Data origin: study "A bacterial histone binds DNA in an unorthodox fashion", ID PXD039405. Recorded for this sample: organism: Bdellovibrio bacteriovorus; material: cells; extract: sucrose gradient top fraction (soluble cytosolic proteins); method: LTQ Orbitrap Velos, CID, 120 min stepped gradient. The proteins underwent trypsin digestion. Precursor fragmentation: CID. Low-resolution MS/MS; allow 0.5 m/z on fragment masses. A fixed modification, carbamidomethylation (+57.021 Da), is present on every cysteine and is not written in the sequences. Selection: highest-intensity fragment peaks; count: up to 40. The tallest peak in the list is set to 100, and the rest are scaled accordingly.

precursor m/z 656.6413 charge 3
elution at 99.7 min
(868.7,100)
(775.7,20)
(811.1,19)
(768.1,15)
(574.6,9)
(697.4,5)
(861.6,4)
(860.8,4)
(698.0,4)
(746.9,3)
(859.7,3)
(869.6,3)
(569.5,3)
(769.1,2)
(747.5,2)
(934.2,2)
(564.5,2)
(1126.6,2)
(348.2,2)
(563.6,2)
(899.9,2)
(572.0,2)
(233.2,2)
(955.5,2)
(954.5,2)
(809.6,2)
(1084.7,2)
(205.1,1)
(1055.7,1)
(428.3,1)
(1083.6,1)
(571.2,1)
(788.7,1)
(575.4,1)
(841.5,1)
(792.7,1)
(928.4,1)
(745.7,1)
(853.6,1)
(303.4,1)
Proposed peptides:
- TMDAGVNVSSLSWDSDKR 0.90
Calculated mass: 1966.9055 Da | Bond coverage: 6 of 17 | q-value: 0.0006 | Protein: Outer membrane protein (B9G79_05480, A0A1Z3ND74) | Residues: 124-141 | Organism: Bdellovibrio bacteriovorus | Observed mass: 1966.902 Da | Order taken from the database: N7-R18
Matched peaks: 697.4: y12(2+); 746.9: y13(2+); 775.7: y14(2+); 811.1: y15(2+); 868.7: y16(2+); 934.2: y17(2+)